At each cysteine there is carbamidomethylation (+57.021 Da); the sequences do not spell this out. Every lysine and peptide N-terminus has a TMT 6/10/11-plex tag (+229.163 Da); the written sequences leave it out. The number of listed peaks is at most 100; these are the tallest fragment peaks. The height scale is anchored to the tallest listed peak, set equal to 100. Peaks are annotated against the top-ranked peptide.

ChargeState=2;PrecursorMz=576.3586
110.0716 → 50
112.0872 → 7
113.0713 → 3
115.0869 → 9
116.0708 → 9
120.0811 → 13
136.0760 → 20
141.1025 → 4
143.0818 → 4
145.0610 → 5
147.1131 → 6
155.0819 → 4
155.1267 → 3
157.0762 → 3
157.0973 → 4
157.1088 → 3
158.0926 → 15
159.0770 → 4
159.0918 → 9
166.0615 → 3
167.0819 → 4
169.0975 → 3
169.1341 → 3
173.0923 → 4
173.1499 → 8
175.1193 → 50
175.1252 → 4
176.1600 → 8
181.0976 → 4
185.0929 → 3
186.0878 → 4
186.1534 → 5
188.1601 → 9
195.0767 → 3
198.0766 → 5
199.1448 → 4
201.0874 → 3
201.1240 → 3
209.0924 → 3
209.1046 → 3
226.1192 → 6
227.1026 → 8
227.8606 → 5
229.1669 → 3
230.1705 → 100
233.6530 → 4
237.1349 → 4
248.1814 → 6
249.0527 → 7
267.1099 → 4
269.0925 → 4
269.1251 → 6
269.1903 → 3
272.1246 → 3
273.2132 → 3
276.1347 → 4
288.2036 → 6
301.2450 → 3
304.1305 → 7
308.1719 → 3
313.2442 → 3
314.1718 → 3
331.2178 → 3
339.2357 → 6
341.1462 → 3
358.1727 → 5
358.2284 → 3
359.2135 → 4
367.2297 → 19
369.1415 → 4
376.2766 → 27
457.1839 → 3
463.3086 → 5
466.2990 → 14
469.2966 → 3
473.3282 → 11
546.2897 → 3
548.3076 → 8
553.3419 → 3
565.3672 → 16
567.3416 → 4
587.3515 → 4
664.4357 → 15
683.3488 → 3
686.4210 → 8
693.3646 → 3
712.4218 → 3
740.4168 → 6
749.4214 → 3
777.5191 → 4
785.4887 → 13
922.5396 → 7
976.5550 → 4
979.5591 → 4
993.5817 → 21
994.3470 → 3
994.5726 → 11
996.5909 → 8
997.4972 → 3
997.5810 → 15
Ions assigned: 175.1193 [y(1) +R], 587.3515 [y(5)], 686.4210 [y(6) +V], 785.4887 [y(7) +V], 367.2297 [b(1) +H], 466.2990 [b(2) +V], 565.3672 [b(3) +V], 664.4357 [b(4) +V], 777.5191 [b(5) +I], 157.1088 [y(1)-18], 158.0926 [y(1)-17], 358.1727 [y(3)-17], 339.2357 [a(1)], 314.1718 [IAE internal], 110.0716 [immonium H], 112.0872 [immonium R-17], 230.1705 [intact tag]
Sequences that fit:
1) HVVVIAER (confidence 99%)
Molecular formula: C49[13C]4H91N14[15N]O13
Error: +0.1 ppm
Intensity explained: 42%
Measured neutral mass: 1150.703 Da
Order not fixed by the main ion series: A6-E7

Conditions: This one is from Drosophila melanogaster. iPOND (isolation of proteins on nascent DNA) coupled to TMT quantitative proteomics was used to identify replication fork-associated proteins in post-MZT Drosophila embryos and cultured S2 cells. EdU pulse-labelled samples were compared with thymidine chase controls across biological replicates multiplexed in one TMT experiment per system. Sample details: extract: iPOND streptavidin pull-down of EdU-labelled nascent chromatin; multiplexed conditions: EdU pulse and thymidine chase replicates. The protease used was trypsin. Method used for fragmentation: HCD.